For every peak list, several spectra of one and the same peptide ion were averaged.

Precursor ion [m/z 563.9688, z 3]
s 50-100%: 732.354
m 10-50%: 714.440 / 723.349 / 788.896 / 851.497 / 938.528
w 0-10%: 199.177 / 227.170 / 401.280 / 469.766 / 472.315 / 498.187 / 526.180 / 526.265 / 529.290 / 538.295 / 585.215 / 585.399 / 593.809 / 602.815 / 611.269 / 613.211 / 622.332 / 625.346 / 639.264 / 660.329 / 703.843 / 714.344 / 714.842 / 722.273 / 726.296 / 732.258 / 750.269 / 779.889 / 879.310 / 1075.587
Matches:
  LLGSDEHSHELAILR (prob. 0.99)
PTMs: none; Share of listed intensity explained: 84%; Bond coverage: 12 of 14
Assigned peaks: 199.18 a2, 227.17 b2, 401.28 y3, 469.77 y8^2, 472.32 y4, 526.27 y14^3, 529.29 y9-18^2, 538.30 y9^2, 585.40 y5, 593.81 y10-18^2, 602.82 y10^2, 660.33 y11^2, 703.84 y12^2, 714.44 y6, 723.35 y13-18^2, 732.35 y13^2, 779.89 y14-18^2, 788.90 y14^2, 851.50 y7, 938.53 y8, 1075.59 y9

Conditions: Origin (species): Zea mays. Tandem mass spectra were obtained by CID.